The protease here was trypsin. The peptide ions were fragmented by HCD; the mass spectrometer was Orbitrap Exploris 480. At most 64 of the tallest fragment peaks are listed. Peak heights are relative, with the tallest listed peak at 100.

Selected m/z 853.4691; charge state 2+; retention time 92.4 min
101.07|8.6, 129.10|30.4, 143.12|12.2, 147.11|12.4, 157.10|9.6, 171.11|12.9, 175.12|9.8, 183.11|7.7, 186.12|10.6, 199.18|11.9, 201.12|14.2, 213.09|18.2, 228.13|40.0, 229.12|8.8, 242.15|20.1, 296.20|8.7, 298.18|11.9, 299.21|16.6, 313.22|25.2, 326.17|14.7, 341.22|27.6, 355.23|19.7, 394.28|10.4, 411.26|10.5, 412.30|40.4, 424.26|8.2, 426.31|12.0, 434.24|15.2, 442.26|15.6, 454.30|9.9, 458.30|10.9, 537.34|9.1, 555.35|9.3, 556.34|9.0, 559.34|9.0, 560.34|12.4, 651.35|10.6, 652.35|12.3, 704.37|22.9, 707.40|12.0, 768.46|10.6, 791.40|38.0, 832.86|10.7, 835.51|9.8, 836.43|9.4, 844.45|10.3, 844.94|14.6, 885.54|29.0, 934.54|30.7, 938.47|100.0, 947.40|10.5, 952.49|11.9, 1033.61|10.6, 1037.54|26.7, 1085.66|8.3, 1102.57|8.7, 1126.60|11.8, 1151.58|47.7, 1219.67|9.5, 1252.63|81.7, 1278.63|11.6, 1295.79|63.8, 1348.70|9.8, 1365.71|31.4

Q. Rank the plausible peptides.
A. VGALLTNVFSGNVTTGR [confident]

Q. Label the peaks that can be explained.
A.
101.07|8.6 [?], 129.10|30.4 [a2], 143.12|12.2 [?], 147.11|12.4 [?], 157.10|9.6 [b2], 171.11|12.9 [?], 175.12|9.8 [y1], 183.11|7.7 [internal-VT-H2O], 186.12|10.6 [?], 199.18|11.9 [?], 201.12|14.2 [internal-VT], 213.09|18.2 [?], 228.13|40.0 [b3], 229.12|8.8 [?], 242.15|20.1 [internal-GAL], 296.20|8.7 [?], 298.18|11.9 [?], 299.21|16.6 [?], 313.22|25.2 [a4], 326.17|14.7 [?], 341.22|27.6 [b4], 355.23|19.7 [internal-GALL], 394.28|10.4 [?], 411.26|10.5 [?], 412.30|40.4 [?], 424.26|8.2 [?], 426.31|12.0 [a5], 434.24|15.2 [y4], 442.26|15.6 [?], 454.30|9.9 [b5], 458.30|10.9 [?], 537.34|9.1 [b6-H2O], 555.35|9.3 [b6], 556.34|9.0 [?], 559.34|9.0 [?], 560.34|12.4 [?], 651.35|10.6 [?], 652.35|12.3 [?], 704.37|22.9 [y7], 707.40|12.0 [?], 768.46|10.6 [b8], 791.40|38.0 [y8], 832.86|10.7 [?], 835.51|9.8 [?], 836.43|9.4 [?], 844.45|10.3 [?], 844.94|14.6 [precursor-NH3²⁺], 885.54|29.0 [?], 934.54|30.7 [?], 938.47|100.0 [y9], 947.40|10.5 [?], 952.49|11.9 [?], 1033.61|10.6 [?], 1037.54|26.7 [y10], 1085.66|8.3 [?], 1102.57|8.7 [?], 1126.60|11.8 [?], 1151.58|47.7 [y11], 1219.67|9.5 [?], 1252.63|81.7 [y12], 1278.63|11.6 [?], 1295.79|63.8 [?], 1348.70|9.8 [?], 1365.71|31.4 [y13]

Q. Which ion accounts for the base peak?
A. Assignment for m/z 938.47: y9, i.e. the last 9 residues (FSGNVTTGR), charge 1+.

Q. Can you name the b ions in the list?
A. b2, b3, b4, b5, b6 and b8.

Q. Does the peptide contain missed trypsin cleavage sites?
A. None present.

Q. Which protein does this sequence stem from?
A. Na(+)-translocating NADH-quinone reductase subunit A (nqrA, A0A412NXR9, Bacteroides intestinalis), residues 280 to 296.